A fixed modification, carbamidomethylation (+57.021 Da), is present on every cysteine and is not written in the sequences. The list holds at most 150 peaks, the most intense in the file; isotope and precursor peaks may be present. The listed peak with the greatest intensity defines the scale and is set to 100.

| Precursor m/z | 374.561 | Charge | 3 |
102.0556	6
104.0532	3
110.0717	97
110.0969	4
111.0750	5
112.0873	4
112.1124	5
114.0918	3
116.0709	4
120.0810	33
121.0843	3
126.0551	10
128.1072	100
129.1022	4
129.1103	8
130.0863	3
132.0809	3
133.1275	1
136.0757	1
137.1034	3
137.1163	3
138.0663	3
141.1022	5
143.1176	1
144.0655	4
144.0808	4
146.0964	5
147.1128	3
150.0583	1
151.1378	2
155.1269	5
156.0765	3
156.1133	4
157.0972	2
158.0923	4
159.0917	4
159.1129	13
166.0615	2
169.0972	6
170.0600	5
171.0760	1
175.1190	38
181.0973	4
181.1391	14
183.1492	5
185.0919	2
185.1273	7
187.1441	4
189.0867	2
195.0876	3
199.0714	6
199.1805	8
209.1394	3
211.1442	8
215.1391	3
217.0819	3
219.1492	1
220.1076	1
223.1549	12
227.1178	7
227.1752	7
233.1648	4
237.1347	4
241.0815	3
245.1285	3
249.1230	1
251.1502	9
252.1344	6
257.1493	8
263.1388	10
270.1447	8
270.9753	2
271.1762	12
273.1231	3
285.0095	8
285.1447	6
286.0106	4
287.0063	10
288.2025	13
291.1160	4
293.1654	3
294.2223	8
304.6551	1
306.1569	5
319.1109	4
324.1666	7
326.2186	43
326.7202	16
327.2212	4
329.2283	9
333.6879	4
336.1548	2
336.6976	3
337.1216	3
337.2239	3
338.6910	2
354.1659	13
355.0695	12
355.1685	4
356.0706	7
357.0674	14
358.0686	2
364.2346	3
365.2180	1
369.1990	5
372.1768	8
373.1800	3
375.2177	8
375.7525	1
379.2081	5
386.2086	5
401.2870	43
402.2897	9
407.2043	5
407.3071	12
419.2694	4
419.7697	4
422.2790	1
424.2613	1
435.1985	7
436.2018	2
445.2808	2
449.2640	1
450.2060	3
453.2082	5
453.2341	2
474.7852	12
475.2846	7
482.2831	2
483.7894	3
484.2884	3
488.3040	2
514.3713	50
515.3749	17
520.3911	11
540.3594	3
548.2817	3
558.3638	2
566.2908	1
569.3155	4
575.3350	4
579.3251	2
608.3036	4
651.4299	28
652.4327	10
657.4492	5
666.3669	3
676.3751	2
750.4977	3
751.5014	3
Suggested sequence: (+42.01)-LESVHIILR (near certain, 99%)
Elemental formula: C51H88N14O14 | Backbone bonds with an ion: 8 of 8 | Source protein: Exportin-7 (XPO7, Q9UIA9) | Residues: 418-426 | Organism: Homo sapiens | Neutral mass: 1120.661 Da | Order not shown by the fragments: none
Fragment matches: {"102.0556": "imm(E)", "110.0717": "imm(H)", "111.0750": "imm(H) iso1", "112.0873": "imm(R-NH3)", "128.1072": "a1", "129.1103": "a1 iso1", "158.0923": "y1-NH3", "175.1190": "y1", "189.0867": "int(ES-CO)", "199.0714": "int(ES-H2O)", "199.1805": "int(II-CO)", "209.1394": "int(VH-CO)", "217.0819": "int(ES)", "223.1549": "int(HI-CO)", "227.1752": "int(II)", "237.1347": "int(VH)", "251.1502": "int(HI)", "257.1493": "a2", "271.1762": "y2-NH3", "285.1447": "b2", "288.2025": "y2", "304.6551": "b5^2", "306.1569": "int(SVH-H2O)", "324.1666": "int(SVH)", "326.2186": "y5^2", "326.7202": "y5^2 iso1", "327.2212": "y5^2 iso2", "354.1659": "b3-H2O", "355.1685": "b3-H2O iso1", "364.2346": "int(HII)", "372.1768": "b3", "373.1800": "b3 iso1", "401.2870": "y3", "402.2897": "y3 iso1", "419.2694": "y7^2", "419.7697": "y7^2 iso1", "453.2082": "int(ESVH)", "453.2341": "b4-H2O", "474.7852": "y8-H2O^2", "475.2846": "y8-H2O^2 iso1", "483.7894": "y8^2", "484.2884": "y8^2 iso1", "514.3713": "y4", "515.3749": "y4 iso1", "608.3036": "b5", "651.4299": "y5", "652.4327": "y5 iso1", "750.4977": "y6"}

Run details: The sample is from Homo sapiens. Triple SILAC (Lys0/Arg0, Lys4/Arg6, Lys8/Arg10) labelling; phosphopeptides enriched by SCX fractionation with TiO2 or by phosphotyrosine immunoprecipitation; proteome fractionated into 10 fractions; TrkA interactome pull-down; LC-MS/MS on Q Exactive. Sample details: strain: SH-SY5Y; material: cells; genotype: tetracycline-inducible TrkA expression, induced; treatment: NGF, unstimulated control (SILAC mix); method: Q Exactive, triple SILAC labelling; extract: whole proteome, fractionated; silac time points: 0, 24, 48 h; fraction: F3. For digestion, trypsin was used. MS2 fragmentation method: HCD.